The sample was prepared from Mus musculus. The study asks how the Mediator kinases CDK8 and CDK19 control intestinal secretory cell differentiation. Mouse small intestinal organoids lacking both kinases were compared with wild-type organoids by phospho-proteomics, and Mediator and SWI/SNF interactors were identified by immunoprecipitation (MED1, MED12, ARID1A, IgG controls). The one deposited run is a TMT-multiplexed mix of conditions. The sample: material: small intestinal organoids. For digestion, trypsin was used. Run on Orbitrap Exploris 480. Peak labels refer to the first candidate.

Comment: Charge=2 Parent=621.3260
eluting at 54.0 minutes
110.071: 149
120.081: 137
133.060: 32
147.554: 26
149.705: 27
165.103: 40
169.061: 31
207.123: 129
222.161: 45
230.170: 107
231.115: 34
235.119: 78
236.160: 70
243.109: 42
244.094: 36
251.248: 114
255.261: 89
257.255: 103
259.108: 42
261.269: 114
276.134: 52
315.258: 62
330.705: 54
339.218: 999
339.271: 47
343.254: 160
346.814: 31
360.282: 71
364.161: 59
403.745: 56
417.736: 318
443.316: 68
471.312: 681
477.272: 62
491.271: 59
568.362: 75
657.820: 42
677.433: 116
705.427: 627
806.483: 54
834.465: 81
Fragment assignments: Imm-H (110.071), Imm-F (120.081), y2 (133.060), internal PH-CO (207.123), tag ion (230.170), internal PH (235.119), y3-H2O (243.109), y3-NH3 (244.094), internal FQ (276.134), a1 (315.258), b1 (343.254), internal PHE (364.161), b5 2+ (417.736), a2 (443.316), b2 (471.312), b6 2+ (491.271), b3 (568.362), a4 (677.433), b4 (705.427), b5 (834.465)
Peptide call: [+229.1629]-LQPHEFQGG (99%)
Elemental formula: C53[13C]4H85N14[15N]O16 | Calculated monoisotopic mass: 1240.6403 Da | Precursor mass error: -2.3 ppm | Share of listed intensity explained: 59% | Protein: Dihydrolipoyllysine-residue acetyltransferase component of pyruvate dehydrogenase complex, mitochondrial (Dlat, Q8BMF4) | Location: 548-556 | Specificity: one end was not made by the enzyme